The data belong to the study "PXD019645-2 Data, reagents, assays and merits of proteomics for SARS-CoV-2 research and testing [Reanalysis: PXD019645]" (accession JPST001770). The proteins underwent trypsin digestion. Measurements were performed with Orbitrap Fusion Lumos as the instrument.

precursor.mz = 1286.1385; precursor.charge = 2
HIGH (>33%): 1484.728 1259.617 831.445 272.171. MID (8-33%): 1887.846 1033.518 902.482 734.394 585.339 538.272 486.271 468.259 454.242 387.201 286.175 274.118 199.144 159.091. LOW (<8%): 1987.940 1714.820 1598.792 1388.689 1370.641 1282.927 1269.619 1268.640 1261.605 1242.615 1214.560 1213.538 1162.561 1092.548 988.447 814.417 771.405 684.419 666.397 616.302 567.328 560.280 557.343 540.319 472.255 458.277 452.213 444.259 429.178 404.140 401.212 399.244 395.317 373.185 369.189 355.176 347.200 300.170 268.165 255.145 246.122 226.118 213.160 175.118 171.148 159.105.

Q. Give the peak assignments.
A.
175.12,y1
272.17,y2
401.21,y3
538.27,y4
734.39,y6
831.45,y7
902.48,y8
1033.52,y9
1162.56,y10
1259.62,y11
1484.73,y13
1887.85,y17
199.14,b2
286.18,b3
472.26,b4
585.34,b5
255.15,y2-NH3
814.42,y7-NH3
1370.64,y12-NH3
268.17,b3-H2O
454.24,b4-H2O
567.33,b5-H2O
666.40,b6-H2O
171.15,a2
444.26,a4
557.34,a5
213.16,int. LV
226.12,int. PQ
246.12,int. SW-CO
274.12,int. SW
300.17,int. WL
355.18,int. VSW-H2O
369.19,int. SWL-H2O
373.19,int. VSW
387.20,int. SWL
404.14,int. SSDN
429.18,int. PEMA
452.21,int. PQPE
486.27,int. VSWL
560.28,int. PPVHE
159.09,imm. W

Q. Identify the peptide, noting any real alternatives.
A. VVSWLVSSDNPQPEMAPPVHEPR
Match probability: 0.99
Alternatives: none close

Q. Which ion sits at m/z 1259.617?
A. What appears at m/z 1259.617 is y11, namely the last 11 residues (PEMAPPVHEPR), charge 1+.